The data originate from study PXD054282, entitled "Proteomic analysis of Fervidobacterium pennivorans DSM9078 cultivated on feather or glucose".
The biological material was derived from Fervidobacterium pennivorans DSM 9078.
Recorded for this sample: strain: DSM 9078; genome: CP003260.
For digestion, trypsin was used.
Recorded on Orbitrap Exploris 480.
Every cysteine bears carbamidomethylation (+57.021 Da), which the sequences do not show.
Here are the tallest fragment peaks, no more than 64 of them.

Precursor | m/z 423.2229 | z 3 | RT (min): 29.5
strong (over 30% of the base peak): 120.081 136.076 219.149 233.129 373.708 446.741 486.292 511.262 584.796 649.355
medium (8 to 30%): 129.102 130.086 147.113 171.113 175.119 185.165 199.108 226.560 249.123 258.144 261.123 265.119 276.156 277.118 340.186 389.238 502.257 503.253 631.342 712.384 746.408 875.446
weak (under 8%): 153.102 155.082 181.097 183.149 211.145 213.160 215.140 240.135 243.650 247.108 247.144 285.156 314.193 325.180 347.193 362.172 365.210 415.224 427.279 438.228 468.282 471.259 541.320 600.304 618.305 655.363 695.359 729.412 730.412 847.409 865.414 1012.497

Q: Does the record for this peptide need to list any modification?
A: No, nothing to report.

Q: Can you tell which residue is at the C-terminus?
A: Arginine, written R.

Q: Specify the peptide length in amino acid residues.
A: Length: 10 residues.

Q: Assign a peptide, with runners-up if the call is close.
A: VFEYGNNIRR
Confidence in the match: almost certain, 99%

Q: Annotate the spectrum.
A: imm. F 120.081; imm. Y 136.076; y1 175.119; a2 219.149; b2 247.144; y2-NH3 314.193; y6²⁺ 365.210; y3-NH3 427.279; y7-NH3²⁺ 438.228; y7²⁺ 446.741; y8-H2O²⁺ 502.257; y8²⁺ 511.262; y4-NH3 541.320; y9²⁺ 584.796; y5-NH3 655.363; y6-NH3 712.384; y6 729.412; y7-NH3 875.446

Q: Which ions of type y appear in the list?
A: y1, y6, y7, y8 and y9.